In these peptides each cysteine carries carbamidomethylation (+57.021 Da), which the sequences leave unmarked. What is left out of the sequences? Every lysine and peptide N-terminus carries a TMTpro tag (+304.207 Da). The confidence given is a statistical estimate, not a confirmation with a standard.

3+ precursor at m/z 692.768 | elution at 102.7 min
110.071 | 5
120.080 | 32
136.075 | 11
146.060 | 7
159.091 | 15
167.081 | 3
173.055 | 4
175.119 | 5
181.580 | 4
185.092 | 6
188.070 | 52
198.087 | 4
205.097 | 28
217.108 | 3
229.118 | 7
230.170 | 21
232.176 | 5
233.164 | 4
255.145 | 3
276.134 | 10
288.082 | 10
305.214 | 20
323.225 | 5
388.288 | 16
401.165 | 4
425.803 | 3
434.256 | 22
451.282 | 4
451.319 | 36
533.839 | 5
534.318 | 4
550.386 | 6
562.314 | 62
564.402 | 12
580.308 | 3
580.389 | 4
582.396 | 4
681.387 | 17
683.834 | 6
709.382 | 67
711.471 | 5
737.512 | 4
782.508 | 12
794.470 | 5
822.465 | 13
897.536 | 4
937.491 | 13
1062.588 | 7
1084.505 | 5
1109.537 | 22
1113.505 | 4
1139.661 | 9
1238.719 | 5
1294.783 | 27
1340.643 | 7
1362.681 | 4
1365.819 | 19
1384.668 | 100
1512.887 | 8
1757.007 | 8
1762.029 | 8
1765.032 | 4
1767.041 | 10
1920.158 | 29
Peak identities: [(451.319, "y1 +K"), (564.402, "y2 +L"), (711.471, "y3 +F"), (782.508, "y4 +A"), (897.536, "y5 +D"), (1139.661, "y7 +EL"), (737.512, "b1 +K"), (425.803, "b2^2+ +I"), (533.839, "b4^2+ +SE"), (1294.783, "b6 +LD"), (1365.819, "b7 +A"), (1512.887, "b8 +F"), (120.080, "immonium F"), (305.214, "whole tag")]
Matches:
1. KISELDAFLK (prob. 0.99)
Elemental formula: C78[13C]21H165N15[15N]6O25; Bonds covered: 9 of 9; Protein match: Proteasome activator complex subunit 1 (Psme1, P97371); Taxon: Mus musculus; Precursor neutral mass: 2075.282 Da

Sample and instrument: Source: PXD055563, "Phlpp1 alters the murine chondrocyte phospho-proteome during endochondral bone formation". The biological source of the sample is Mus musculus. The sample: material: chondrocytes; extract: total protein (unenriched); fraction: 03. The proteins had been digested by trypsin. Measurements were performed with Orbitrap Fusion Lumos as the instrument.